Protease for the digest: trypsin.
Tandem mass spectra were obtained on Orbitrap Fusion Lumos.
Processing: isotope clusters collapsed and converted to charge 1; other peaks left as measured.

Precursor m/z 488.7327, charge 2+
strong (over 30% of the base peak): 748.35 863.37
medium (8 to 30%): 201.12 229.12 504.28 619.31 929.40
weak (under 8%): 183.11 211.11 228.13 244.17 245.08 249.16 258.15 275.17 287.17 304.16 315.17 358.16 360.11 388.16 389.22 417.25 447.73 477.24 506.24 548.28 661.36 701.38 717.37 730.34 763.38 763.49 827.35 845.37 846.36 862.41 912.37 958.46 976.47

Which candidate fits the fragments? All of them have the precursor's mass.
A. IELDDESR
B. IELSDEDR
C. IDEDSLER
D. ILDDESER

Candidate C, IDEDSLER. Matching the b and y ions to the spectrum gives 2 for A, 1 for B, 8 for C and 2 for D.

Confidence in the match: near certain
Assigned peaks: 201.12: a2, 211.11: b2-H2O, 229.12: b2, 245.08: DE internal, 304.16: y2, 358.16: b3, 360.11: DED internal, 417.25: y3, 504.28: y4, 619.31: y5, 730.34: y6-H2O, 748.35: y6, 845.37: y7-H2O, 846.36: y7-H2O 13C, 863.37: y7, 976.47: precursor